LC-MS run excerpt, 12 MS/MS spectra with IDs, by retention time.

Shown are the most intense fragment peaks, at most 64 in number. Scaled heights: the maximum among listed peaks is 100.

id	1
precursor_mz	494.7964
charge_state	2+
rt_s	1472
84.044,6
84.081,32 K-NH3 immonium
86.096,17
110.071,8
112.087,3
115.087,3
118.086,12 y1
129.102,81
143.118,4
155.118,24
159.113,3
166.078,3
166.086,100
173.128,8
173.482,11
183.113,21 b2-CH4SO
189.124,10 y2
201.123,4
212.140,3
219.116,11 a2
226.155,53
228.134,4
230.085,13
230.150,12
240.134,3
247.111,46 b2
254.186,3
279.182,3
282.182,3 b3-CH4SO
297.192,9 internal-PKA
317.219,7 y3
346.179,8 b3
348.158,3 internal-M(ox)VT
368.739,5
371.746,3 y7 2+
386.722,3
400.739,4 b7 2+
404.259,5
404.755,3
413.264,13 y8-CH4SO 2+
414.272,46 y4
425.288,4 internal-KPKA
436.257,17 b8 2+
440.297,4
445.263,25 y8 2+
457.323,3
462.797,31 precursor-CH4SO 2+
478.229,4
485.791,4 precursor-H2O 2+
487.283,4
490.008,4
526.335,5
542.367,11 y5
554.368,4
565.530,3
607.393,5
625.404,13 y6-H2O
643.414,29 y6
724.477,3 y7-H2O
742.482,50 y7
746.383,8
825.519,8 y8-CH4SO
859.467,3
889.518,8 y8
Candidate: VM(ox)VTKPKAV
Certainty: confident, 99%

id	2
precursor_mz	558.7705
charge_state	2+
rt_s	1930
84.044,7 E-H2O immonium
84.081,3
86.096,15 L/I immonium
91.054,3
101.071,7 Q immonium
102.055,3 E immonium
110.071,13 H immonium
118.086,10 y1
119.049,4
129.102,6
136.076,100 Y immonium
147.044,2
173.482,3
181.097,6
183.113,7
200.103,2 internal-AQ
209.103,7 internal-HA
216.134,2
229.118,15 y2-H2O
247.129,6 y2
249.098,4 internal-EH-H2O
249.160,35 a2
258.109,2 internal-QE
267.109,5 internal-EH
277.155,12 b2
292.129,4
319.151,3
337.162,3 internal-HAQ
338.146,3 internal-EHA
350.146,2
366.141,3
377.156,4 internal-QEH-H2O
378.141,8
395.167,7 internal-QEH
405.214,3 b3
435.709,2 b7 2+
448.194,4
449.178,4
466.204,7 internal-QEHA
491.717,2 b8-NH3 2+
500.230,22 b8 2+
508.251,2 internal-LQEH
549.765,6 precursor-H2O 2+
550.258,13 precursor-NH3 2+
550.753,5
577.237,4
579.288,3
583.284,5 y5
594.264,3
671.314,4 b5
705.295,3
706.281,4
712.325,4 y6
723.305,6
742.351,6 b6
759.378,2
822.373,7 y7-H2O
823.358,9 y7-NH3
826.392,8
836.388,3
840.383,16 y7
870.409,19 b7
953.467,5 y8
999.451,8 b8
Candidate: YLQEHAQEV
Certainty: confident, 99%

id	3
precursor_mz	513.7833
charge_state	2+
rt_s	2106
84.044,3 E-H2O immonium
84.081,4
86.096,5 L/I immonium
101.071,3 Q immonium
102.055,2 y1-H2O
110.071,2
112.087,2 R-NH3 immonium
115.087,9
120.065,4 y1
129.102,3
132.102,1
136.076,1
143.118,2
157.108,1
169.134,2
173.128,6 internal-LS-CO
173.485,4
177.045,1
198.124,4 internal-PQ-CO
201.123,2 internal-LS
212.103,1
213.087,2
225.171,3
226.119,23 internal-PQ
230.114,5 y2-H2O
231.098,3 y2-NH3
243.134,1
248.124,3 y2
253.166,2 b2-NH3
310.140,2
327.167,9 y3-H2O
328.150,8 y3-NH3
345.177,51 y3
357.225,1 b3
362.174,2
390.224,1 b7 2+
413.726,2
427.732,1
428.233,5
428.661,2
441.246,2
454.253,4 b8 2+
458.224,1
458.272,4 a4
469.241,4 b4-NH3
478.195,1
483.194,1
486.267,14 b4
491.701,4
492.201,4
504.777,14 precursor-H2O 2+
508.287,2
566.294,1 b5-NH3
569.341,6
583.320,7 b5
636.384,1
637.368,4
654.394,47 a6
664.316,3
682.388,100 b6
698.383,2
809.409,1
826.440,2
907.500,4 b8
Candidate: RLSEPVPQT
Certainty: confident, 99%

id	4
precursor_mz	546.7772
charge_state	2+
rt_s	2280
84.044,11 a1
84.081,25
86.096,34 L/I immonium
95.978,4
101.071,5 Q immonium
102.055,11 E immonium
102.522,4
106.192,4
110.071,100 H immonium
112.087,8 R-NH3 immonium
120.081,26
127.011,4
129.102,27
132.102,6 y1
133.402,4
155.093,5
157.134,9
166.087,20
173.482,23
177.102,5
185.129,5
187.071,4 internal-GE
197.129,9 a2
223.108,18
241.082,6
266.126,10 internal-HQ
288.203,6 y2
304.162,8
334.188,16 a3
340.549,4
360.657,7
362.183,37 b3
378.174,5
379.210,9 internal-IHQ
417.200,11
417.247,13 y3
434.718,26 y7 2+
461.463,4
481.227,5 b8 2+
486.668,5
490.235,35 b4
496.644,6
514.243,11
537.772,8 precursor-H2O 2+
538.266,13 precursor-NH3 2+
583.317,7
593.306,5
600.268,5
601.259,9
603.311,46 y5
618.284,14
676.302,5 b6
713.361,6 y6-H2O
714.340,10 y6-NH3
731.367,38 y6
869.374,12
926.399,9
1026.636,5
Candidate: (pyro)-QIHQGEERL
Certainty: confident, 99%

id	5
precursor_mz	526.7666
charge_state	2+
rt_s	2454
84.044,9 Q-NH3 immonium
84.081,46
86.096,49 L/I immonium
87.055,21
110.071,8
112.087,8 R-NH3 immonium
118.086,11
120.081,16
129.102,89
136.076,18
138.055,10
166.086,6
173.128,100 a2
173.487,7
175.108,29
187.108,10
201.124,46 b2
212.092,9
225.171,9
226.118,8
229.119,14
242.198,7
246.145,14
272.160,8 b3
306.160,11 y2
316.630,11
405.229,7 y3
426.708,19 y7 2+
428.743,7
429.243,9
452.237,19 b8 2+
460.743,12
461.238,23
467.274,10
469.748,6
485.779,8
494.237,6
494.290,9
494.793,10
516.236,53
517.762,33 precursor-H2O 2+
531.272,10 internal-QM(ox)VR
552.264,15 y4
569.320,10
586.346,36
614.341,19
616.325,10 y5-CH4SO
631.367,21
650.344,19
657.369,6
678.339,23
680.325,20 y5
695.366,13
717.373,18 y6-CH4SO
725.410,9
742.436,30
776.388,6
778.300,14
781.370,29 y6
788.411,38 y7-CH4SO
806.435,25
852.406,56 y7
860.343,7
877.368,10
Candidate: SLATQM(ox)VRM
Certainty: confident, 99%

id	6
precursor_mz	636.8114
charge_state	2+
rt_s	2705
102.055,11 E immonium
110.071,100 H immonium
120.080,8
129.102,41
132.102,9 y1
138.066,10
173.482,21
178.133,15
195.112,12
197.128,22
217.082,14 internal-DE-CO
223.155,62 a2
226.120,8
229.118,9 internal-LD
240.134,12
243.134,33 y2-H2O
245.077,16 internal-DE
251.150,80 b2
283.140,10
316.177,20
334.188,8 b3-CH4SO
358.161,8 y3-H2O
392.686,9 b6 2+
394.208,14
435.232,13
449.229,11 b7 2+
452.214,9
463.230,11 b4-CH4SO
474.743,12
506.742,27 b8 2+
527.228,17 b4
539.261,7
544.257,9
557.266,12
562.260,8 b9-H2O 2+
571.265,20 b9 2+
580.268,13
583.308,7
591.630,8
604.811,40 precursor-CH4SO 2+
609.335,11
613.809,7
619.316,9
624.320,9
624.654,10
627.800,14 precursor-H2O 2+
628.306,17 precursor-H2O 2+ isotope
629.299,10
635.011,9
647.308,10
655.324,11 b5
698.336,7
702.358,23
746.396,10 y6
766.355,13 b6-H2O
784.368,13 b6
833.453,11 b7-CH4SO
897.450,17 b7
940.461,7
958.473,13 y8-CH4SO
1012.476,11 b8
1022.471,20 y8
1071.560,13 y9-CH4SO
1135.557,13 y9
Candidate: HLM(ox)EKELDEL
Certainty: confident, 99%

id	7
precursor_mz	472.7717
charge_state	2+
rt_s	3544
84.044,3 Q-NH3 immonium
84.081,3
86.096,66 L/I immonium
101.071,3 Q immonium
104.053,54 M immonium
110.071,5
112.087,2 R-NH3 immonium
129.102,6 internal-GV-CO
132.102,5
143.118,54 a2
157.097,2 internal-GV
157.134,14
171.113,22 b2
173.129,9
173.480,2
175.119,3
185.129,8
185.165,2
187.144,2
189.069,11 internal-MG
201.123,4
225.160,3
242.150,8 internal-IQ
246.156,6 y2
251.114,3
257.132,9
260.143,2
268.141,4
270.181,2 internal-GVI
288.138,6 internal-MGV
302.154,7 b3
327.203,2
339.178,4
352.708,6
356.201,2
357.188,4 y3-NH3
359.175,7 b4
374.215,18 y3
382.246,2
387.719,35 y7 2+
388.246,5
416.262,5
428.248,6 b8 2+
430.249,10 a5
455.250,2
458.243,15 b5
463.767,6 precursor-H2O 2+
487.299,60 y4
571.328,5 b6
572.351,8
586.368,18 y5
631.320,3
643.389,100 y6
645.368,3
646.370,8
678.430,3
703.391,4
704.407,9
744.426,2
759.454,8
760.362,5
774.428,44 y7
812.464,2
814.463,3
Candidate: GLMGVIQRA
Certainty: confident, 99%

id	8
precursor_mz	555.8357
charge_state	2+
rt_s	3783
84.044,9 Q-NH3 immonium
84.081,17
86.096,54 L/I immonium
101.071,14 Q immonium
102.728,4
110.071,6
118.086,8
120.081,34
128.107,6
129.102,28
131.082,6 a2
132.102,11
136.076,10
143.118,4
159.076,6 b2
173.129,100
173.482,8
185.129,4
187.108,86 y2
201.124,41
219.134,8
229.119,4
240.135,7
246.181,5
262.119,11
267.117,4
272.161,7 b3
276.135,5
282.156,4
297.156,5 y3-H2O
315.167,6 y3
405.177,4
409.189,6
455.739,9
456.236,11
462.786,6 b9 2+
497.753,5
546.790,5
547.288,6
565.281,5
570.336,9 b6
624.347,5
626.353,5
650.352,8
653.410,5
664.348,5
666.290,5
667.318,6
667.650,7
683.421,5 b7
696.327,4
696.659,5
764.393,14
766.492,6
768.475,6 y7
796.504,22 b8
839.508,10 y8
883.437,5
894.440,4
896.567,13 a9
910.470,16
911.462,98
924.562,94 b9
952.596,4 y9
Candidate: SALAARLLQPA
Certainty: confident, 99%

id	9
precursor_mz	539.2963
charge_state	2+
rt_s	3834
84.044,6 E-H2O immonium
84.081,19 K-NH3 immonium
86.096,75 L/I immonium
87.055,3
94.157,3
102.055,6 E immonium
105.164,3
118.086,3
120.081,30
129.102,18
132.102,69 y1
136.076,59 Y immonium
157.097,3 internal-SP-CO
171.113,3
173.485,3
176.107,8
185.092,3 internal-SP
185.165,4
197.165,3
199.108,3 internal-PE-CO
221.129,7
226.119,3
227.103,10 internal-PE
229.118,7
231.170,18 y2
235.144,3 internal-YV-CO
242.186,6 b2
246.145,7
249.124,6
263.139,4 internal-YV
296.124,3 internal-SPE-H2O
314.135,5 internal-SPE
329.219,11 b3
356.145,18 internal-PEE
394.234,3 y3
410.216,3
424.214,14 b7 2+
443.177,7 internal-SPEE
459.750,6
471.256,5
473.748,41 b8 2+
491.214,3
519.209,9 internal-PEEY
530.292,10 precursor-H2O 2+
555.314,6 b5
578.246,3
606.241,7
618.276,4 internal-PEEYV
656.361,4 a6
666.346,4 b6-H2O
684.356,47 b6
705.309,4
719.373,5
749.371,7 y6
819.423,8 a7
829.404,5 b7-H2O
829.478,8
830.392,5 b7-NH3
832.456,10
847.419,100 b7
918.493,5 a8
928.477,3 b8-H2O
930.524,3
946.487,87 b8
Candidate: KLSPEEYVL
Certainty: confident, 99%
Probable co-eluting peptide: FTNDKIINL (2+), giving y2 246.145, b2 249.124, b6 719.373, y7 829.478, b7 832.456, y8 930.524

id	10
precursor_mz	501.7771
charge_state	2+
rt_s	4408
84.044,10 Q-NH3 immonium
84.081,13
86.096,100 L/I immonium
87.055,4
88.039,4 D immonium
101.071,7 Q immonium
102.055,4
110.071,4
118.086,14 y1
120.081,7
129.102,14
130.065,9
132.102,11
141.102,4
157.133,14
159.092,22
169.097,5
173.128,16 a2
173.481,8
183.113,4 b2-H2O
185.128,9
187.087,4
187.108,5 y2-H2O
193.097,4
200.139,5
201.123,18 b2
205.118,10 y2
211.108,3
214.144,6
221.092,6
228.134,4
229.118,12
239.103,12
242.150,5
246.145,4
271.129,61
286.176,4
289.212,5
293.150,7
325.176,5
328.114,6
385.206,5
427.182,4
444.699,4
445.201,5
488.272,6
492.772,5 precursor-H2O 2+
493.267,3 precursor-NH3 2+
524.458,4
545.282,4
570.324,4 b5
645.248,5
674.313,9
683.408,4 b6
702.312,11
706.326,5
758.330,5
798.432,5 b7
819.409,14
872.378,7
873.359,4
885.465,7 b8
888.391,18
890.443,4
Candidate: TVLQQIDSV
Certainty: confident, 99%

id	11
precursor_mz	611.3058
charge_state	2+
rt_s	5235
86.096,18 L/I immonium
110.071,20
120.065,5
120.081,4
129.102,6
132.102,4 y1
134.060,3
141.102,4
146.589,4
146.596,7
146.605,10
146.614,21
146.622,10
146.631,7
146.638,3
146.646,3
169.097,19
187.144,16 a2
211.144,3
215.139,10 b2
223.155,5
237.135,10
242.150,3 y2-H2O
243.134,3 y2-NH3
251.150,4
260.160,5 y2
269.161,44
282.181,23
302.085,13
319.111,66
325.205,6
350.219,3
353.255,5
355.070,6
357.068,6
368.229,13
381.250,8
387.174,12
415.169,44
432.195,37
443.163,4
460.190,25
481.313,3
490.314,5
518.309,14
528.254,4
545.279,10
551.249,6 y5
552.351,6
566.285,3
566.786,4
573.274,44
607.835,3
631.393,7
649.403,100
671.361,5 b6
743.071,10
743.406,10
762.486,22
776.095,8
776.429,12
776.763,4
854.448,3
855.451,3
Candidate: TLVDELSGM(ox)QL
Certainty: fairly confident, 90%

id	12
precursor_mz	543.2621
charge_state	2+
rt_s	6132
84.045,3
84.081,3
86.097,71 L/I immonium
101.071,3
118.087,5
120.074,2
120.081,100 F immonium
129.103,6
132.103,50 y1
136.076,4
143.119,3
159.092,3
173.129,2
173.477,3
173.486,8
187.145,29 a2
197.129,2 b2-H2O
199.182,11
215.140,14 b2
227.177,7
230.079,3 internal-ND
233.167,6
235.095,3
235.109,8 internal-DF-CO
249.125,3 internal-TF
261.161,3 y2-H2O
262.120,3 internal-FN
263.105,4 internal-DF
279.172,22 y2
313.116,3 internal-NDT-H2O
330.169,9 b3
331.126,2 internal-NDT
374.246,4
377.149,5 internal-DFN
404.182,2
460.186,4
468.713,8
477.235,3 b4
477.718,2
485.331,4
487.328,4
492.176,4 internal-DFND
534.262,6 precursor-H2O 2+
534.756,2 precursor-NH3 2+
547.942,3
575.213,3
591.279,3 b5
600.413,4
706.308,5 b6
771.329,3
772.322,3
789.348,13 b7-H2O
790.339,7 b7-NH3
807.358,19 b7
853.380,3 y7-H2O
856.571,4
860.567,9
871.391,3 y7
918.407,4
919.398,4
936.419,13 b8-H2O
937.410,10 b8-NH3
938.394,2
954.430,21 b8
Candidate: TLDFNDTFL
Certainty: confident, 99%
Probable co-eluting peptide: LLFILKQLV (2+), giving y1 118.087, b2 227.177, b3 374.246, b4 487.328, b5 600.413, b7 856.571, y7 860.567

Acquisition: The sample was obtained from Homo sapiens. Recorded for this sample: run type: fraction series; strain: SK-N-MC expressing HLA-A*02:01; material: cells; health: Ewing sarcoma; treatment: interferon gamma; dose: 100 IU/mL; time: 24 h; extract: HLA class I peptides (bb7.2 immunoprecipitation); fraction: 1. There was no protease digestion in this experiment. Fragmentation: HCD; instrument: Orbitrap Fusion.